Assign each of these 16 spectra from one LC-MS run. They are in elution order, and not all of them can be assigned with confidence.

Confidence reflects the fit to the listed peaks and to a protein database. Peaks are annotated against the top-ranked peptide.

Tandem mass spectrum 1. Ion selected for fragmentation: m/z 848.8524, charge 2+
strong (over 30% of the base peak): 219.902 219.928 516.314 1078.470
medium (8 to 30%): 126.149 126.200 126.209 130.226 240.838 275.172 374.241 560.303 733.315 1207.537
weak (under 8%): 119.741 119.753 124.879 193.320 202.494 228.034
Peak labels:
275.172 → y3+
374.241 → y4+
560.303 → y6+
1078.470 → y11+
Proposed peptide: EGSSQESSNDDADVGAK selected as M+1 (prob. 0.90)
Mods: none | Taxon: Drosophila melanogaster

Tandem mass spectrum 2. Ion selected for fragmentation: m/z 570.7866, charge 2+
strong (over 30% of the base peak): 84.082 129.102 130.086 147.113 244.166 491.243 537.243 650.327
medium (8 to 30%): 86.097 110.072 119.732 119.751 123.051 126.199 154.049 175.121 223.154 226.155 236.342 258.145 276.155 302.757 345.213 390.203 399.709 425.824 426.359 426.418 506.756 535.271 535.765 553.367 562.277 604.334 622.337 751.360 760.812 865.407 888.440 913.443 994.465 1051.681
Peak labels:
84.082 → immonium K-NH3
86.097 → immonium L/I
110.072 → immonium H
129.102 → y1-H2O+
130.086 → y1-NH3+
147.113 → y1+
258.145 → y2-H2O+
276.155 → y2+
390.203 → y3+
399.709 → y6++
491.243 → y4+
506.756 → y8++
535.271 → y9++
537.243 → b5+
562.277 → p-NH3++
604.334 → y5+
650.327 → b6+
751.360 → b7+
865.407 → b8+
913.443 → y7+
994.465 → b9+
Proposed peptide: AGVDH(cam)ITNEK (prob. 0.75); or none of these (prob. 0.25)

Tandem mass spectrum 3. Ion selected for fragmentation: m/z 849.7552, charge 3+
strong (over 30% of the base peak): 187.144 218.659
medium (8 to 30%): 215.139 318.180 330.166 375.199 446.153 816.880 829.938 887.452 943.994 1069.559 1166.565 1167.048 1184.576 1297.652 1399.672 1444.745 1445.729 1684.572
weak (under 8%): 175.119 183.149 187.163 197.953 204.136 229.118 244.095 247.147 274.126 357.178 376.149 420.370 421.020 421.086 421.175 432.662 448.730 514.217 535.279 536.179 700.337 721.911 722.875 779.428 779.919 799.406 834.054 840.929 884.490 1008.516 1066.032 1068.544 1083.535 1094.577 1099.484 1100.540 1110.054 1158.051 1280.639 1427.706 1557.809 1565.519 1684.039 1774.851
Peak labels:
187.144 → a2+
204.136 → y2+
215.139 → b2+
229.118 → int ID
244.095 → int NE
318.180 → y3+
330.166 → b3+
357.178 → int NEI
375.199 → y4+
446.153 → int DSNE
514.217 → b5-NH3+
535.279 → y10++
722.875 → y13++
799.406 → y8+
829.938 → y15++
887.452 → y16++
943.994 → y17++
1008.516 → y18++
1069.559 → y10+
1100.540 → y20-NH3++
1158.051 → y21-NH3++
1166.565 → y21++
1184.576 → y11+
1280.639 → y12-NH3+
1297.652 → y12+
1427.706 → y13-NH3+
1444.745 → y13+
1557.809 → y14+
Proposed peptide: TIDSNEIDTLFIDNRPNNVGNGK selected as M+1 (prob. 0.75); or TIDSN(deam)EIDTLFIDNRPNNVGNGK (prob. 0.25)
Either deamidation, or the instrument picked a heavier isotope.
Taxon: Drosophila melanogaster

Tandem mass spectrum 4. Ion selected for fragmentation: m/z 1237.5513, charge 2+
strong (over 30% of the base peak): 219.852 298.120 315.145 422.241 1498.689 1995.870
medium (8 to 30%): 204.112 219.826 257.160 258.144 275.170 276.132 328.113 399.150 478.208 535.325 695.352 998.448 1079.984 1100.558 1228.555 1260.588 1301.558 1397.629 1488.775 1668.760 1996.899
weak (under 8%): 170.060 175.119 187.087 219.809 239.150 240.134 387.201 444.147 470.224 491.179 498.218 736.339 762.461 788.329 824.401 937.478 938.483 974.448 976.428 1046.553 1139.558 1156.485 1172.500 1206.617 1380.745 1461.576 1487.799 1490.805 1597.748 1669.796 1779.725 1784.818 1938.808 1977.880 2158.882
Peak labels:
257.160 → y2-H2O+
258.144 → y2-NH3+
275.170 → y2+
276.132 → int FQ
298.120 → b2-NH3+
315.145 → b2+
328.113 → int PDD
399.150 → int PDDA
422.241 → y3+
478.208 → b3+
491.179 → int YPDD
498.218 → int PDDAV
535.325 → y4+
695.352 → y5+
824.401 → y6+
937.478 → y7+
938.483 → y7+ 13C
998.448 → y16++
1079.984 → y17++
1100.558 → y8+
1228.555 → p-NH3++
1260.588 → y9+
1397.629 → y10+
1498.689 → y11+
1597.748 → y12+
1668.760 → y13+
1938.808 → b15+
1977.880 → y16-H2O+
1995.870 → y16+
Proposed peptide: WQYPDDAVTHC(cam)YLEC(cam)IFQK selected as M+1 (prob. 0.99)
Mods: carbamidomethylation on C11 and carbamidomethylation on C15 | Taxon: Drosophila melanogaster

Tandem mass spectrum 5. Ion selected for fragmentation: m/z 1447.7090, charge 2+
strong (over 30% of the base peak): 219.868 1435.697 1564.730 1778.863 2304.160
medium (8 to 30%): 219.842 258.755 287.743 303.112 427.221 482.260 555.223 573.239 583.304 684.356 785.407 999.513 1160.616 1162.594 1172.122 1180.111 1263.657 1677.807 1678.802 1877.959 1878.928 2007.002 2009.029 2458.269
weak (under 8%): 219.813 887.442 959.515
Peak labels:
303.112 → b3+
427.221 → int PTVE
482.260 → y4+
573.239 → b6-NH3+
583.304 → y5+
684.356 → y6+
785.407 → y7+
887.442 → b9+
1162.594 → y10+
1263.657 → y11+
1435.697 → y13+
1564.730 → y14+
1677.807 → y15+
1678.802 → y15+ 13C
1778.863 → y16+
1877.959 → y17+
2007.002 → y18+
2304.160 → y21+
Proposed peptide: MGNSLSPTVEVTLEGDTYTLTTTSTFK selected as M+1 (prob. 0.99)
Mods: none | Taxon: Drosophila melanogaster

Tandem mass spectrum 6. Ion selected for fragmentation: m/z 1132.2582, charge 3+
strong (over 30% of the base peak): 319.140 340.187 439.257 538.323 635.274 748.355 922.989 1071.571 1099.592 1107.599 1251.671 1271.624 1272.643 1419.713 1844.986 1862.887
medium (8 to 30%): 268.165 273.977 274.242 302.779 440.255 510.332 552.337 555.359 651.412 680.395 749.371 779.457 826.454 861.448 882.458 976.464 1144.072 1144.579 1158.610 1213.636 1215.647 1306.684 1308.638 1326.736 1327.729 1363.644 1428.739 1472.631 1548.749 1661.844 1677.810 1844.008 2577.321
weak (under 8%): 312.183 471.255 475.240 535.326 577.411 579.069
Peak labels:
312.183 → y2+
340.187 → int PIE
439.257 → b4+
475.240 → y3+
510.332 → a5+
538.323 → b5+
552.337 → int PIEVI
635.274 → y4+
651.412 → b6+
680.395 → int PIEVIQ
748.355 → y5+
779.457 → b7+
861.448 → y6+
1071.571 → y8+
1107.599 → b11+
1144.072 → y20++
1144.579 → y20++ 13C
1158.610 → y9+
1215.647 → y10+
1272.643 → y11+
1363.644 → y25-NH3++
1419.713 → y12+
1428.739 → y26++
1548.749 → y13+
1677.810 → y14+
1862.887 → y16+
Proposed peptide: VPIEVIQAEGAPTLLGQEEFGGSPLIIC(cam)YHR selected as M+1 (prob. 0.99)
Mods: carbamidomethylation on C28 | Taxon: Drosophila melanogaster

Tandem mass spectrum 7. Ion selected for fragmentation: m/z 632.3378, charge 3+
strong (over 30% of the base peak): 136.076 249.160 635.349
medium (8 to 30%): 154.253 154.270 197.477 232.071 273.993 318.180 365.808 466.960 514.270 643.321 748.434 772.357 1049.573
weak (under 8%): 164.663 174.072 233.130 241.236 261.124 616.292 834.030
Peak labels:
318.180 → y5++
635.349 → y5+
748.434 → y6+
Proposed peptide: DELVDRLSSMLNFNLK selected as M+1 (prob. 0.40); or none of these (prob. 0.60)

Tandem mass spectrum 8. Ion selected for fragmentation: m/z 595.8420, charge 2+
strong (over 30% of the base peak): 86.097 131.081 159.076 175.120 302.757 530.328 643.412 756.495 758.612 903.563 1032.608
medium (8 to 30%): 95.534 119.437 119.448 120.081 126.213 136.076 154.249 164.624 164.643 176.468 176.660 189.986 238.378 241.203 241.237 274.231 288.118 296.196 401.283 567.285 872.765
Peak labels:
86.097 → immonium L/I
120.081 → immonium F
131.081 → a2+
159.076 → b2+
175.120 → y1+
288.118 → b3+
401.283 → y3+
530.328 → y4+
643.412 → y5+
756.495 → y6+
903.563 → y7+
1032.608 → y8+
Proposed peptide: SAEFLLQ(deam)LLR (prob. 0.99)
Mods: deamidation on Q7 | Precursor mass error: -1.0 ppm | Taxon: Drosophila melanogaster

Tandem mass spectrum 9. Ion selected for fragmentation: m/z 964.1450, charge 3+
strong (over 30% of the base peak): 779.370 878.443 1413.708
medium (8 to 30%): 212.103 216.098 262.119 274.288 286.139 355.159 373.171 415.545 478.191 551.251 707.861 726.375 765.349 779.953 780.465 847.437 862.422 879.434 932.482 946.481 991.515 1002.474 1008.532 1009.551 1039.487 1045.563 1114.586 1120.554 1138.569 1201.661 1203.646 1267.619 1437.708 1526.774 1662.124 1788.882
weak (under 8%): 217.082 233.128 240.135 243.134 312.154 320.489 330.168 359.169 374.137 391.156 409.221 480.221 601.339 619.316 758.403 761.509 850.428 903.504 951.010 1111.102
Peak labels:
286.139 → b3+
312.154 → int ISE-H2O
330.168 → int ISE
355.159 → b4-H2O+
373.171 → b4+
478.191 → int SQFD
480.221 → int QHDV
726.375 → y6+
1002.474 → y17++
1114.586 → y9+
1413.708 → y12+
1526.774 → y13+
1788.882 → y15+
Proposed peptide: GEVSISELASQFDLPSDFLQHDVVEK selected as M+1 (prob. 0.90)
Mods: none | Taxon: Drosophila melanogaster

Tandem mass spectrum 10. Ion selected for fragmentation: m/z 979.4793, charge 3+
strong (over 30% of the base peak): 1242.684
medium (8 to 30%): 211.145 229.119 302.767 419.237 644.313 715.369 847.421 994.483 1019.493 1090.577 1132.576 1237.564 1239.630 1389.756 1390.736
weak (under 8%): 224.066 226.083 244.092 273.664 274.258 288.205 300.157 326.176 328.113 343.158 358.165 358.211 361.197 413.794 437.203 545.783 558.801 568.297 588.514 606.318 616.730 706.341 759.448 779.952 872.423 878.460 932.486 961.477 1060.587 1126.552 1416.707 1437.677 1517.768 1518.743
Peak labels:
229.119 → b2+
715.369 → b6-H2O+
847.421 → y8+
994.483 → y9+
1126.552 → b9+
1237.564 → y11+
1239.630 → b10+
1437.677 → y13+
Proposed peptide: VELYEVQHQIMQSLNEFGNC(cam)ANALK selected as M+1 (prob. 0.90)
Mods: carbamidomethylation on C20 | Taxon: Drosophila melanogaster

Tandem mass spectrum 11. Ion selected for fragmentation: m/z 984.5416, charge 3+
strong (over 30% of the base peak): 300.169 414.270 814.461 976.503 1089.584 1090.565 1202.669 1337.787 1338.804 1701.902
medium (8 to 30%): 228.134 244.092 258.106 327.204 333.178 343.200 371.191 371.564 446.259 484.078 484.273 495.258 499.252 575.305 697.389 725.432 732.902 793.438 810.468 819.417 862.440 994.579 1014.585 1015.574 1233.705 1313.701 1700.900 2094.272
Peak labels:
228.134 → b2+
258.106 → int QE
327.204 → b3+
333.178 → y3+
343.200 → int TQL
371.191 → int IQE
446.259 → y4+
484.273 → int IQEL
499.252 → int PTATQ
575.305 → y5+
697.389 → b6+
793.438 → b7-NH3+
810.468 → b7+
862.440 → y8+
976.503 → y9+
994.579 → b9+
1089.584 → y10+
1202.669 → y11+
1233.705 → b11-NH3+
1313.701 → y12-NH3+
1700.900 → y16+
1701.902 → y16+ 13C
Proposed peptide: QVVIQELLAQQPTATQLLNSTVELGEK selected as M+1 (prob. 0.95)
Mods: none | Taxon: Drosophila melanogaster

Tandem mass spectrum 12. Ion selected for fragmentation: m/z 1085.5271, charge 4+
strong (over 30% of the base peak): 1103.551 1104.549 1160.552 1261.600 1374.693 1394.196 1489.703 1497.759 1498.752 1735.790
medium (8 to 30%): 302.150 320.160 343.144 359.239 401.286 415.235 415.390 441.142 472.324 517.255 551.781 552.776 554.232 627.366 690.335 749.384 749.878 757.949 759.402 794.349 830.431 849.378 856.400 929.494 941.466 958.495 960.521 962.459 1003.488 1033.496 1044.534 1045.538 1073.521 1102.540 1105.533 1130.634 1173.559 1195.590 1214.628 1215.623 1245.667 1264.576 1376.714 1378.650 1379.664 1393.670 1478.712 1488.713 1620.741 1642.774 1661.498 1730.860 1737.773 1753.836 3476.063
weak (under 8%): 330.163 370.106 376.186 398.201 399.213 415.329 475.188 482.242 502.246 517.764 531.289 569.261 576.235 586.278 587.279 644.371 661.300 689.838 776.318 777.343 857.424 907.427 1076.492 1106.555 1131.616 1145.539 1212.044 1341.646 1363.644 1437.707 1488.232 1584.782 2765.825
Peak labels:
330.163 → int VTE
376.186 → int FDL
398.201 → int PSNV
399.213 → b4+
482.242 → b5-H2O+
587.279 → b6+
627.366 → y5+
849.378 → b8+
857.424 → y15-NH3++
960.521 → y8+
962.459 → b9+
1033.496 → b10+
1104.549 → b11+
1130.634 → y10+
1245.667 → y11+
1264.576 → b12+
1363.644 → b13+
1374.693 → y12+
1393.670 → y25++
1478.712 → y27-H2O++
1584.782 → y14-H2O+
1730.860 → y15+
1735.790 → b17+
Proposed peptide: MPGITSFDLAAC(cam)VTSPSNVTEDAEIQEVEDGLYAVHFVPK selected as M+2 (prob. 0.90)
Mods: carbamidomethylation on C12

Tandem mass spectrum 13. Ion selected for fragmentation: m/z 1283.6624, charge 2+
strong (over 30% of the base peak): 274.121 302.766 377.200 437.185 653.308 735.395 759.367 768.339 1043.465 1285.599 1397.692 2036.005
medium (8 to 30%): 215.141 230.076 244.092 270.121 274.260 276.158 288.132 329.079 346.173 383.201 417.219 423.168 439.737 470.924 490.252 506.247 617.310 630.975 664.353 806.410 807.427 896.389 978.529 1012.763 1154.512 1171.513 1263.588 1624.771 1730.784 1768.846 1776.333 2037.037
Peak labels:
244.092 → int QD
270.121 → b2-H2O+
276.158 → y2+
288.132 → b2+
377.200 → y3+
383.201 → b3-H2O+
506.247 → y4+
653.308 → y5+
768.339 → y6+
896.389 → y7+
1043.465 → y8+
1154.512 → y9-NH3+
1171.513 → y9+
1397.692 → y11+
1768.846 → y15+
2036.005 → y18+
Proposed peptide: WTLEGPLGSNIILQFQDFETEK selected as M+1 (prob. 0.90)
Mods: none

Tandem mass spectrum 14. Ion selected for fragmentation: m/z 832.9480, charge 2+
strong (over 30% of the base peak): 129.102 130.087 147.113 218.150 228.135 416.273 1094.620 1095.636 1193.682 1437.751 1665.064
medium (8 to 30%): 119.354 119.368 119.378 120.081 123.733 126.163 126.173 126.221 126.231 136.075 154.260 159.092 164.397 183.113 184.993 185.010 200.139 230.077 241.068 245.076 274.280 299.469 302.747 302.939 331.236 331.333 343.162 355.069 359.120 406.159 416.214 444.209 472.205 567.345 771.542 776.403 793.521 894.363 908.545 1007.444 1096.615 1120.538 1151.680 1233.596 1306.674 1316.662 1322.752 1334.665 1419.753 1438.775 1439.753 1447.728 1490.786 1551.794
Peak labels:
129.102 → y1-H2O+
130.087 → y1-NH3+
147.113 → y1+
159.092 → immonium W
200.139 → a2+
218.150 → y2+
228.135 → b2+
230.077 → int ND
245.076 → int DE
331.236 → y3+
343.162 → b3+
359.120 → int NDE
444.209 → a4+
472.205 → b4+
771.542 → y7+
776.403 → y13++
894.363 → b7+
908.545 → y8+
1007.444 → b8+
1094.620 → y9+
1120.538 → b9+
1193.682 → y10+
1233.596 → b10+
1306.674 → a11+
1316.662 → b11-H2O+
1322.752 → y11+
1334.665 → b11+
1419.753 → y12-H2O+
1437.751 → y12+
1447.728 → b12+
1551.794 → y13+
Proposed peptide: INDEVWDLLLTLAK plus a sodium ion in place of a proton (+21.982 Da), site not determined (prob. 0.90)
Taxon: Drosophila melanogaster

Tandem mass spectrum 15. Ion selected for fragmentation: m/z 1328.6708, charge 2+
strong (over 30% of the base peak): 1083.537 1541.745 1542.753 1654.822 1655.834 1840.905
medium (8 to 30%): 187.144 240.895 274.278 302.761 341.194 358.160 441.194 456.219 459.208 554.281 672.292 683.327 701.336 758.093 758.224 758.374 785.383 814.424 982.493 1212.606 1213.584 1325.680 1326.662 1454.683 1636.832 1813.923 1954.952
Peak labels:
187.144 → a2+
341.194 → y3+
358.160 → int IED
441.194 → b4-H2O+
456.219 → y4+
459.208 → b4+
554.281 → b5-H2O+
672.292 → y6+
683.327 → b6-H2O+
701.336 → b6+
785.383 → y7+
814.424 → b7+
982.493 → b8-H2O+
1083.537 → y10+
1212.606 → y11+
1325.680 → y12+
1541.745 → y14+
1542.753 → y14+ 13C
1636.832 → y15-H2O+
1654.822 → y15+
1655.834 → y15+ 13C
1840.905 → y16+
Proposed peptide: TIEDIELWLSEIEGQLLSEDHGK selected as M+2 (prob. 0.99)
Mods: none | Taxon: Drosophila melanogaster

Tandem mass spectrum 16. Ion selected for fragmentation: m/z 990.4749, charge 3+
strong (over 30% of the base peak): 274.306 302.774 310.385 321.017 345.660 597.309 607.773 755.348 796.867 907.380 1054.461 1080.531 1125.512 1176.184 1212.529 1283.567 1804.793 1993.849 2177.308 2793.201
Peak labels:
1054.461 → y9+
1212.529 → y11+
1283.567 → y12+
Proposed peptide: SNGGGSESGIGLDTILQVASAFMNTQGNDK selected as M+1 (prob. 0.55); or none of these (prob. 0.45)

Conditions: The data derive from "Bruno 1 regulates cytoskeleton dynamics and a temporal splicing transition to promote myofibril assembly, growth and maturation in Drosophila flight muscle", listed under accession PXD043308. The biological material was derived from Drosophila melanogaster. The sample: material: flight muscle. The sample was digested using trypsin. MS/MS on Q Exactive HF, fragmentation by HCD.